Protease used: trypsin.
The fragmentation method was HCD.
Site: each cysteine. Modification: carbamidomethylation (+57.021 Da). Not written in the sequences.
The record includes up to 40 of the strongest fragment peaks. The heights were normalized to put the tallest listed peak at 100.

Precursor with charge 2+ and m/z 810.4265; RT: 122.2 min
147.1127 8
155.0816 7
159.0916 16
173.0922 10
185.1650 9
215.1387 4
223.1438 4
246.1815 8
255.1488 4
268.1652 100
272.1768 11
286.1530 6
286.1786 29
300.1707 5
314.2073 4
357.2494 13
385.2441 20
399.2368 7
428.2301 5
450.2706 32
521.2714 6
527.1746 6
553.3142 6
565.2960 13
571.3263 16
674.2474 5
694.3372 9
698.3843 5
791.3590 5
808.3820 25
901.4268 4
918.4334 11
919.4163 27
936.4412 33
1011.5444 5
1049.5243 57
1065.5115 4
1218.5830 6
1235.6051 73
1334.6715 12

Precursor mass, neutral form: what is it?
Mass (neutral) 1618.838 Da, computed as (m/z − 1.00728) × 2.

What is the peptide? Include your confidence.
ATLVWIQNEDGFVK - 0.99

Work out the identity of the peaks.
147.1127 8 y1
155.0816 7 b2-H2O
159.0916 16 imm W
173.0922 10 b2
185.1650 9 ?
215.1387 4 TL internal
223.1438 4 ?
246.1815 8 y2
255.1488 4 ?
268.1652 100 b3-H2O
272.1768 11 WI-CO internal
286.1530 6 VW internal
286.1786 29 b3
300.1707 5 WI internal
314.2073 4 TLV internal
357.2494 13 a4
385.2441 20 b4
399.2368 7 LVW internal
428.2301 5 WIQ internal
450.2706 32 y4
521.2714 6 ?
527.1746 6 ?
553.3142 6 b5-H2O
565.2960 13 y5
571.3263 16 b5
674.2474 5 ?
694.3372 9 y6
698.3843 5 ?
791.3590 5 y7-NH3
808.3820 25 y7
901.4268 4 ?
918.4334 11 y8-H2O
919.4163 27 y8-NH3
936.4412 33 y8
1011.5444 5 ?
1049.5243 57 y9
1065.5115 4 ?
1218.5830 6 y10-NH3
1235.6051 73 y10
1334.6715 12 y11

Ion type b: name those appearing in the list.
b2, b3, b4 and b5.

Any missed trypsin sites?
It has none.

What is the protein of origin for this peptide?
TonB C-terminal domain-containing protein (B9G79_01995, A0A1Z3N4M7, Bdellovibrio bacteriovorus), residues 37 to 50.